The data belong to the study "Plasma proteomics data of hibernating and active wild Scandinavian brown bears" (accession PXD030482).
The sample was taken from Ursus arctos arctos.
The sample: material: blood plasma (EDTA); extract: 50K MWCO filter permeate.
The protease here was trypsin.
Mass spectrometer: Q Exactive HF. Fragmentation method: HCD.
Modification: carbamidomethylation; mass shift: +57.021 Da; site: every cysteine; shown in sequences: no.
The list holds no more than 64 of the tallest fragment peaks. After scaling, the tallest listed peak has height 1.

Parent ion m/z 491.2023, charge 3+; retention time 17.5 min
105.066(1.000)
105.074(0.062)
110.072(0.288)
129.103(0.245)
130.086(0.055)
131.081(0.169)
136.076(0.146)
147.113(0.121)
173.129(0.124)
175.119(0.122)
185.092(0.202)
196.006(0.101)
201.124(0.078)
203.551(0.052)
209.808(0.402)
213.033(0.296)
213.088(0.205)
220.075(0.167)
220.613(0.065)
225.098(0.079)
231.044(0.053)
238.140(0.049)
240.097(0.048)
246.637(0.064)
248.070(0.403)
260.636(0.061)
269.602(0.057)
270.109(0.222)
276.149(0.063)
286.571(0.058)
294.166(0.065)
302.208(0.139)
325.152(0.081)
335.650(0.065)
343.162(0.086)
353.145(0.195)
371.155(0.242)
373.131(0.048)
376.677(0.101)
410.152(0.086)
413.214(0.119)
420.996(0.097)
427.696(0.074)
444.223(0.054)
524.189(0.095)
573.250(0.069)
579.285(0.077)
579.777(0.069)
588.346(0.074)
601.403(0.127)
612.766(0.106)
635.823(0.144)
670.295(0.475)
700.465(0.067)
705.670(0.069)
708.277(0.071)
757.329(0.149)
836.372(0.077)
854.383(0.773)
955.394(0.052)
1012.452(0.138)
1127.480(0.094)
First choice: SCPDGTPSPCHEK (prob. 99%)
Mods: only the fixed ones; Precursor mass error: -1.1 ppm; Backbone bonds with an ion: 9 of 12; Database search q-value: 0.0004
Marked peaks: y1 at 147.113, y3 at 413.214, y4 at 573.250, y5 at 670.295, y5++ at 335.650, y6 at 757.329, y7 at 854.383, y7++ at 427.696, y9 at 1012.452, y10 at 1127.480, y11++ at 612.766, b2 at 248.070, y1-H2O at 129.103, y1-NH3 at 130.086, y7-H2O at 836.372, a2 at 220.075, int. PDG at 270.109, int. GTPS at 343.162, int. PDGT at 371.155, int. PCHE at 524.189, int. PSPCHE at 708.277, imm(H) at 110.072